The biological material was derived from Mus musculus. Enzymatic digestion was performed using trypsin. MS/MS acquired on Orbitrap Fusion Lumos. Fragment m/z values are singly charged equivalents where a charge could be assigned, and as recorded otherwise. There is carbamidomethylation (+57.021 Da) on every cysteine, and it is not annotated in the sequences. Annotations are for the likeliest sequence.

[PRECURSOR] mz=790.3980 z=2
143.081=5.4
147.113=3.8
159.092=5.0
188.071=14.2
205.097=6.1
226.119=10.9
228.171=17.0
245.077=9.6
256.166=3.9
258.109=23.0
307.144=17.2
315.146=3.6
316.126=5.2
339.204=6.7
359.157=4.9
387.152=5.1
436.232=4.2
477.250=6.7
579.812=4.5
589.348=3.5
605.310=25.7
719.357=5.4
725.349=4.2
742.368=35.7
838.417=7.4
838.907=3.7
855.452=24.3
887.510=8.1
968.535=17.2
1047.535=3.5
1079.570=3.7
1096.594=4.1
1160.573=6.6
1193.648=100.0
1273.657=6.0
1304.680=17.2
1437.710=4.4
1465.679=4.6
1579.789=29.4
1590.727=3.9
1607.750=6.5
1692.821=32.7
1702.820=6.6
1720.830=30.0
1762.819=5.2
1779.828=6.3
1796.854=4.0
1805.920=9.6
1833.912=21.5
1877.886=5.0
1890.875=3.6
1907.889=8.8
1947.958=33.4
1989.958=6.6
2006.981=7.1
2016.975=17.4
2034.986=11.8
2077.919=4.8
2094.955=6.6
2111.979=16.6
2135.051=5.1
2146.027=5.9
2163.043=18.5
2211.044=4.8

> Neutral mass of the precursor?
The neutral mass is 1578.781 Da, from (m/z − 1.00728) × 2.

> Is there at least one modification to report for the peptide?
None.

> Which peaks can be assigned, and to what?
ion	m/z
y_1 +K	147.113
y_2 +C	307.144
y_4 +GI	477.250
y_6 +GA	605.310
y_7 +H	742.368
y_8 +L	855.452
y_9 +L	968.535
y_10 +Q	1096.594
y_11 +P	1193.648
y_13 +DE	1437.710
y_13^2	719.357
b_2 +AA	143.081
b_3 +D	258.109
b_4 +E	387.152
b_7 +PQL	725.349
b_12	1160.573
b_13 +I	1273.657
y_10-17	1079.570
y_12-18	1304.680
a_4	359.157
p	1579.789
internal-PQ	226.119
internal-DE	245.077
internal-PQL	339.204
internal-PQLLH	589.348

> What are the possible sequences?
AADEPQLLHGAGICK
Est. probability: 99%

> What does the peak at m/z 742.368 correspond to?
m/z 742.368 represents y_7, namely the last 7 residues (HGAGICK), charge 1+.

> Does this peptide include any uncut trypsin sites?
It has none.

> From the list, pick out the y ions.
y1, y2, y4, y6, y7, y8, y9, y10, y11 and y13.

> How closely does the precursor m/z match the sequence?
Taking 790.3985 as the calculated m/z, the error equals -0.6 ppm.